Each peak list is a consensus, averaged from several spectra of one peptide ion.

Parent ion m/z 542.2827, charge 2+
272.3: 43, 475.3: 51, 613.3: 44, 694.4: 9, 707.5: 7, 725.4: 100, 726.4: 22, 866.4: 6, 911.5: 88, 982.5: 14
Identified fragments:
475.3 → y4+
725.4 → y6+
911.5 → y7+
982.5 → y8+
866.4 → b7+
707.5 → y6-H2O+
726.4 → y6+ isotope
Peptide: TAWIHEQAK
Confidence in the match: secure, 99%
Mods: none
Molecular formula: C49H74N14O14
Intensity explained: 75%
Bonds covered: 5 of 8
Species: Escherichia coli
Stretches of unproven order: I4-H5, E6-Q7, A8-K9

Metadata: Biological source: Escherichia coli. How were the ions fragmented? By HCD. MS2 resolution: low (0.5 m/z tolerance).